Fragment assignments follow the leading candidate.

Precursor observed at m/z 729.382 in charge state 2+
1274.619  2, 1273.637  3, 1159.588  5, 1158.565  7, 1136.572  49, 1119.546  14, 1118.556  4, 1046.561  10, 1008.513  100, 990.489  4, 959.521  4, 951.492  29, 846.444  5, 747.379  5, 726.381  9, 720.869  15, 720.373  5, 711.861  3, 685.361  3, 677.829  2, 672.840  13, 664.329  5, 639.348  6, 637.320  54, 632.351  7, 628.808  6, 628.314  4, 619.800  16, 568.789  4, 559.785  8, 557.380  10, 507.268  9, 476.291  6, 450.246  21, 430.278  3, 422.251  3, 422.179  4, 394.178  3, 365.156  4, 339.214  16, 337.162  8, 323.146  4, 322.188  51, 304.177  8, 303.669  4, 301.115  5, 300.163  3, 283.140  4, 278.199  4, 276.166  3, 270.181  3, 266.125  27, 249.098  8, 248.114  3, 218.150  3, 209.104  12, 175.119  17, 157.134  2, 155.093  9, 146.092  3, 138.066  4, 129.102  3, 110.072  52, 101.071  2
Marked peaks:
y9	1008.51
y11++	637.32
Imm-H	110.07
b3	322.19
y10	1136.57
y8	951.49
int HQ	266.13
b4	450.25
y1	175.12
parent-NH3++	720.87
y10-NH3	1119.55
y12++	672.84
int AH	209.10
b5	507.27
y6	726.38
b3-H2O	304.18
int AHQ	337.16
y10-H2O++	559.79
y5	639.35
y11-NH3++	628.81
parent-H2O++	720.37
y12-NH3++	664.33
y10++	568.79
y11-H2O++	628.31
y10-H2O	1118.56
int QGP	283.14
int HQG	323.15
y11	1273.64
y2	276.17
a4	422.25
a2	157.13
Imm-Q	101.07
Call: IAHQGPQSYSLTR (prob. 99%)
Modifications: none
Formula: C63H100N20O20
Backbone bonds with an ion: 9 of 12
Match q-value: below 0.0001
Measured neutral mass: 1456.749 Da
Looks chimeric with: GENISLVDGGSQKR (2+), giving b3 301.12, y6 632.35, y7 747.38, y8 846.44, y10 1046.56

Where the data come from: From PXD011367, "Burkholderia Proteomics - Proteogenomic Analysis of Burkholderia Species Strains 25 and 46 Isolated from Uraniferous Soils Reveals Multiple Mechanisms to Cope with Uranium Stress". The biological source of the sample is Burkholderia sp. H5.7(2011). Two Burkholderia strains isolated from uranium-contaminated soil were grown in microcosms with or without uranyl nitrate to study how they cope with uranium stress. Cell proteomes from treated and untreated cultures at day 1, the time of maximum uranium depletion, were compared by label-free shotgun proteomics alongside genome sequencing. Sample conditions: strain: SRS-46; genome: SAMN08567954; material: cells; treatment: untreated (no uranium); dose: 0 µM uranium; time: 1 day; medium: 4 M medium with 0.04% yeast extract. The proteins underwent trypsin digestion. Instrument | Q Exactive.